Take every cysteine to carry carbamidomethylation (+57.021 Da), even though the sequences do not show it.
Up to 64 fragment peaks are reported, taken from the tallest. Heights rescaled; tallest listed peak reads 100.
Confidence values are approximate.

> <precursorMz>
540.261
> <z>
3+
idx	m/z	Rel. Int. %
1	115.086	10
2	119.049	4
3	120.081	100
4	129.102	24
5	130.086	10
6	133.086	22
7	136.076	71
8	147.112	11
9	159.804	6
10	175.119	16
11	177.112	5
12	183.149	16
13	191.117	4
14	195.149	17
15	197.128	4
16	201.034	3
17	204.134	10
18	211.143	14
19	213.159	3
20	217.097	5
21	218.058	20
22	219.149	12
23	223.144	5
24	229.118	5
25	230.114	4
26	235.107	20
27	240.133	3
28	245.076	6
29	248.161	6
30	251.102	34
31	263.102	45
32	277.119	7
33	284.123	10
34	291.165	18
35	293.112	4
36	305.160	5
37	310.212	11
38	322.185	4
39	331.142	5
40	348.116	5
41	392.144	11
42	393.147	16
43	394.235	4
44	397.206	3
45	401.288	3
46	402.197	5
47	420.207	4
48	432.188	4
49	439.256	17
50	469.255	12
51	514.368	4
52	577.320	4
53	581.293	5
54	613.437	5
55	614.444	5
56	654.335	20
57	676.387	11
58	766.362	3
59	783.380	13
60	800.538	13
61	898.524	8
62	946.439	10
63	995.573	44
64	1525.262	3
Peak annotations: {"y1": 175.119, "y2": 322.185, "y3": 469.255, "y5": 654.335, "y6": 783.380, "y7": 946.439, "b2": 218.058, "b3": 331.142, "b4": 432.188, "y2-NH3": 305.160, "Imm-F": 120.081, "Imm-Y": 136.076}
Sequence: GCLTQLYENAFFR (confident)
Modifications: only the fixed ones
Chemical formula: C73H107N19O21S
Monoisotopic mass: 1617.7610 Da
Intensity explained: 35%
Bond coverage: 9 of 12
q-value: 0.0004
Protein: Plasma kallikrein (KLKB1, P03952)
Cleavage: one end was not made by the enzyme
Residues the ladder does not order: G1-C2, Q5-L6, N9-A10

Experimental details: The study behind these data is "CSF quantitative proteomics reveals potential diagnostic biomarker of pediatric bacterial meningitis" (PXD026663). The sample analysed here came from Homo sapiens. The sample: material: cerebrospinal fluid. The peptides result from digestion with trypsin. Measured on Q Exactive. Note that fragments of known charge are reported as if singly charged.